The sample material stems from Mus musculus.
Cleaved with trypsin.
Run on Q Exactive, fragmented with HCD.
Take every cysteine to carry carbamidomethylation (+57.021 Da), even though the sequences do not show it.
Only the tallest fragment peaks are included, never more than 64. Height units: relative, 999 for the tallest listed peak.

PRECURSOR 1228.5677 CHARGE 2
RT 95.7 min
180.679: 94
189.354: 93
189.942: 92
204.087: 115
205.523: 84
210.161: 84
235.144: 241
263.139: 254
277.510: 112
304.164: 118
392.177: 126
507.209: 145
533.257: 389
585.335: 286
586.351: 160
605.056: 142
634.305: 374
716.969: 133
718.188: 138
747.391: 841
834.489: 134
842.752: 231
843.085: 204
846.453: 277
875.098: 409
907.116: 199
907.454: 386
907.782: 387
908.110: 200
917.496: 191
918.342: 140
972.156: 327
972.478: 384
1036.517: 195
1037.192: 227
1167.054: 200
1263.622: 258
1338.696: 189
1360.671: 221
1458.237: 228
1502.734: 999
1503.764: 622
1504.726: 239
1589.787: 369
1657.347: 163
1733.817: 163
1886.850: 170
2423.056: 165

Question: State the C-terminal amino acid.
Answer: It is lysine (K).

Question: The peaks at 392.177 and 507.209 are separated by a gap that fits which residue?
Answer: They sit 115.032 apart, and that matches aspartate (D) (residue mass 115.027).

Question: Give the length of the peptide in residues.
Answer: 23 residues long.

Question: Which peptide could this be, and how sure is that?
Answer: YVEDTDGSSPEDLMAVLTGAEEK [0.99]

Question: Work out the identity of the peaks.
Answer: 533.257: y5 | 634.305: y6 | 747.391: y7 | 846.453: y8 | 917.496: y9 | 1502.734: y14 | 1589.787: y15 | 1733.817: y17 | 263.139: b2 | 392.177: b3 | 507.209: b4 | 235.144: a2

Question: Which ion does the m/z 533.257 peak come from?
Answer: m/z: 533.257 | Ion: y5 | Description: the last 5 residues (GAEEK), charge 1+